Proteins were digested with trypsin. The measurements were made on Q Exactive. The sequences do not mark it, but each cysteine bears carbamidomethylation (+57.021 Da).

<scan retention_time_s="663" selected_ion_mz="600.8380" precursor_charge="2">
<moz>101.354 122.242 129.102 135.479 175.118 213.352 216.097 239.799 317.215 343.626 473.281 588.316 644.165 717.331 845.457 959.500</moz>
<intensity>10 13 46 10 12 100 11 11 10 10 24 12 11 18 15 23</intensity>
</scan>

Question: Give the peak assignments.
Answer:
175.118	y1 +R
588.316	y5
845.457	y7 +KE
959.500	y8 +N

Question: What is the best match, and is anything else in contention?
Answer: KINKEDGIQR
Estimated probability: 0.99

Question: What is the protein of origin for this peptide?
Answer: DNA gyrase subunit B (gyrB, P9WG45), residues 600 to 609.

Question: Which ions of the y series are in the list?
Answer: y1, y5, y7 and y8.

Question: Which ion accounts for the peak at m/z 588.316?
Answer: The peak at m/z 588.316 is the ion y5, which here means the last 5 residues (DGIQR), charge 1+.